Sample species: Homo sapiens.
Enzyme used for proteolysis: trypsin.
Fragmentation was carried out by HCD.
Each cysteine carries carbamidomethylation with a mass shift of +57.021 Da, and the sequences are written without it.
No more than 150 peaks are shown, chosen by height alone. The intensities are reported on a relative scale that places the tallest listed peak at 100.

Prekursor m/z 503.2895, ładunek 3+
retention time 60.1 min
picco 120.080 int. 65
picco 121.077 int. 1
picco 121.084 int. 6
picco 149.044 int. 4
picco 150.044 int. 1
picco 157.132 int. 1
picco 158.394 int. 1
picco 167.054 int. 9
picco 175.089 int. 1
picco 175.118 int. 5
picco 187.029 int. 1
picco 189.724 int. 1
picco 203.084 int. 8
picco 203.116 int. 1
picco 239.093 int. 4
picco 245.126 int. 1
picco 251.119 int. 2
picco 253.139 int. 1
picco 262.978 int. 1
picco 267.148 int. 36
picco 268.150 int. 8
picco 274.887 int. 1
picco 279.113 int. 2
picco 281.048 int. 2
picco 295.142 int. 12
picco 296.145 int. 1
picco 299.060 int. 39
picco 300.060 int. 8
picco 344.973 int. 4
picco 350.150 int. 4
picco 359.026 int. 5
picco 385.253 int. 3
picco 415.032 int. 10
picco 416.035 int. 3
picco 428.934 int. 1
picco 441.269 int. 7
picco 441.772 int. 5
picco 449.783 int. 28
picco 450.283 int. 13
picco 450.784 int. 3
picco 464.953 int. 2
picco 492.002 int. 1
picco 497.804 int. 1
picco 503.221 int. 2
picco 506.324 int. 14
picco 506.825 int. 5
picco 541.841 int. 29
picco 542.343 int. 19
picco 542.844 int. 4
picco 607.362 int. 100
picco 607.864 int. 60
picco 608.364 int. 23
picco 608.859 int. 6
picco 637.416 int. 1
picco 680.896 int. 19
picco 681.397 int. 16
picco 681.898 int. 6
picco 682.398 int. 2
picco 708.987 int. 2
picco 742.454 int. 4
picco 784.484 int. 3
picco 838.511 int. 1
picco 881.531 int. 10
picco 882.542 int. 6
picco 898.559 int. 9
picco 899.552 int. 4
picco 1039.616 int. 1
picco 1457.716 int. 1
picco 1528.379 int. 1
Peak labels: 175.12 [y(1) +R], 385.25 [y(3) +PL], 898.56 [y(7)], 449.78 [y(7)++], 506.32 [y(8)++ +I], 541.84 [y(9)++ +A], 607.36 [y(10)++ +M], 680.90 [y(11)++ +F], 295.14 [b(2) +FF], 637.42 [y(5)-NH3], 784.48 [y(6)-NH3], 881.53 [y(7)-NH3], 441.27 [y(7)-NH3++], 267.15 [a(2)], 175.09 [internal MA-CO], 203.08 [internal MA], 245.13 [internal PF], 251.12 [internal FM-CO], 279.11 [internal FM], 350.15 [internal FMA], 120.08 [F immonium], 121.08 [F immonium 13C], 268.15 [a(2) 13C], 296.15 [b(2) 13C], 441.77 [y(7)-NH3++ 13C], 450.28 [y(7)++ 13C], 450.78 [y(7)++ 13C2], 506.83 [y(8)++ 13C], 542.34 [y(9)++ 13C], 542.84 [y(9)++ 13C2], 607.86 [y(10)++ 13C], 608.36 [y(10)++ 13C2], 681.40 [y(11)++ 13C], 681.90 [y(11)++ 13C2], 682.40 [y(11)++ 13C3], 882.54 [y(7)-NH3 13C]
Peptide: FFMAIPFIRPLR, secure
Mods: none | Molecular formula: C75H114N18O13S | Mass error: -4.4 ppm | Explained intensity: 81% | Backbone bonds with an ion: 7 of 11 | Protein: m7GpppN-mRNA hydrolase (DCP2, Q8IU60) | Protein positions: 225-236 | Species: Homo sapiens | Observed mass: 1506.847 Da